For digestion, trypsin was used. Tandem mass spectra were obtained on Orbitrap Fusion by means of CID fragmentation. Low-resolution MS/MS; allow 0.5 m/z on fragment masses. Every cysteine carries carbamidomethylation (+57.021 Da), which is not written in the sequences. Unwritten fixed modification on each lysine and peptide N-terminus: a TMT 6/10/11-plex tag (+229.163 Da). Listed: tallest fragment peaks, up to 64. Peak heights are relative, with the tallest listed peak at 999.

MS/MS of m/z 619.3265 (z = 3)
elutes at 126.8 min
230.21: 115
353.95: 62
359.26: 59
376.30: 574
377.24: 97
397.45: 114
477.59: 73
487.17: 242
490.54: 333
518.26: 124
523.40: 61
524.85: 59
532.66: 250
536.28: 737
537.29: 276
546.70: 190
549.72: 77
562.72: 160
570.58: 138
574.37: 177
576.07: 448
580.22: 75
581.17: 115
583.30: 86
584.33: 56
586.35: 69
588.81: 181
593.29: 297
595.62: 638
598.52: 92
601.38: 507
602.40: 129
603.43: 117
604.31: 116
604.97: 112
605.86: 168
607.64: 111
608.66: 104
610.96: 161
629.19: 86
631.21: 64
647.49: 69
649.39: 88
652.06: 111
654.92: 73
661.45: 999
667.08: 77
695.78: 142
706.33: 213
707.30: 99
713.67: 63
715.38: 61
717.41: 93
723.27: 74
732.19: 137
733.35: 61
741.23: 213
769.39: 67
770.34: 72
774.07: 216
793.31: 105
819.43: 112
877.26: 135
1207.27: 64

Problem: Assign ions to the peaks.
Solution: y1 = 376.30 | y2 = 536.28 | y3 = 649.39 | y4 = 706.33 | y4²⁺ = 353.95 | y5 = 793.31 | y5²⁺ = 397.45 | y6²⁺ = 490.54 | y7²⁺ = 570.58 | y8²⁺ = 605.86 | b5 = 717.41 | b6 = 877.26 | b7²⁺ = 532.66 | b8²⁺ = 576.07 | b11²⁺ = 741.23 | y2-H2O = 518.26 | y3-H2O = 631.21 | y9-H2O²⁺ = 647.49 | b7-H2O²⁺ = 523.40 | b9-H2O²⁺ = 595.62 | b10-H2O²⁺ = 652.06 | y1 13C = 377.24 | y2 13C = 537.29 | y4 13C = 707.30

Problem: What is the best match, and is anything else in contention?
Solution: MLATACWSGLCK, probability 99%

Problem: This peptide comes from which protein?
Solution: U4/U6 small nuclear ribonucleoprotein Prp4 (PRPF4, O43172), residues 245 to 256.